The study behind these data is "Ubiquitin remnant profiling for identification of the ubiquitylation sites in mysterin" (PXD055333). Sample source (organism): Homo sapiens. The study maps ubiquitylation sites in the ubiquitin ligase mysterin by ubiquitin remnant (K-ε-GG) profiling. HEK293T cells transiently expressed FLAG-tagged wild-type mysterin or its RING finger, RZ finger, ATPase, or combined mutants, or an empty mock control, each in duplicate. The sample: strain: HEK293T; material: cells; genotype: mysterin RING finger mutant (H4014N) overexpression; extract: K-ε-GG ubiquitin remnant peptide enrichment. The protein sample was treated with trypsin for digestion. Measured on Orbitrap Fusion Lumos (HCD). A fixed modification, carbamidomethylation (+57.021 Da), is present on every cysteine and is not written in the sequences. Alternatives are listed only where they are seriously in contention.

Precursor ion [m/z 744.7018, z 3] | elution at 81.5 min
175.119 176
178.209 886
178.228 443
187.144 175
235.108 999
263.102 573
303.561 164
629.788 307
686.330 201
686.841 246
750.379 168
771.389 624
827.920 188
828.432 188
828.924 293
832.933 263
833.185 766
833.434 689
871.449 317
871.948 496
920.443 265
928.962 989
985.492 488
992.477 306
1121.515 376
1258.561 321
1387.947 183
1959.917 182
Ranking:
1. DFIDSLGLLHEQNMAK[GG]MR (99%)
Mods: a diglycine remnant of ubiquitin on K16
Monoisotopic mass: 2231.0827 Da
Cleavages seen: 11 of 17
Species: Homo sapiens
Measured neutral mass: 2231.084 Da
Labelled peaks: 175.119: y1 | 235.108: a2 | 263.102: b2 | 629.788: y9 2+ | 686.330: y10 2+ | 750.379: y5 | 771.389: y12 2+ | 827.920: y13 2+ | 871.449: y14 2+ | 871.948: y14 2+ isotope | 920.443: y15-NH3 2+ | 928.962: y15 2+ | 985.492: y16 2+ | 992.477: y7 | 1121.515: y8 | 1258.561: y9